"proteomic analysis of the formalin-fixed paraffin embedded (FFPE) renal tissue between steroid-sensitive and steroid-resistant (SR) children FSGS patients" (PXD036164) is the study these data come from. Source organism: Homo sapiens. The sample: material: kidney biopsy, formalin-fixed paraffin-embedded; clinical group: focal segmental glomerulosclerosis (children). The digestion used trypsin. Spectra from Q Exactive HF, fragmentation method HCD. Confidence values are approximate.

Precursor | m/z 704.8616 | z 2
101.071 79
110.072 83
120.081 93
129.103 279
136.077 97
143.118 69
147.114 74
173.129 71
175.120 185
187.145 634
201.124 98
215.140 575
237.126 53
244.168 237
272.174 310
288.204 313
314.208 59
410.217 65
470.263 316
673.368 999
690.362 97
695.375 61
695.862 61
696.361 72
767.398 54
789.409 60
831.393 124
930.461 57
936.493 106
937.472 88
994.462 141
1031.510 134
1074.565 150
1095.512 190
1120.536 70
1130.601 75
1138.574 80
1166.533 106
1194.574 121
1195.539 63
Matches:
1) TLVTYDM[+15.9949]VPEPK, 99%
Calculated monoisotopic mass: 1407.6956 Da | Cleavages seen: 7 of 11 | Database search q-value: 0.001 | Protein's organism: Homo sapiens | Observed mass: 1407.709 Da | Specificity: one end was not made by the enzyme
Marked peaks:
ion	m/z
y1-H2O	129.103
immonium Y	136.077
y1	147.114
a2	187.145
b2	215.140
y2	244.168
b3	314.208
y4	470.263
precursor-H2O 2+	695.862
precursor-H2O 2+ M+1	696.361
y7-CH4SO	767.398
y7	831.393
y8-CH4SO	930.461
y8	994.462
y9-CH4SO	1031.510
y9	1095.512
y10	1194.574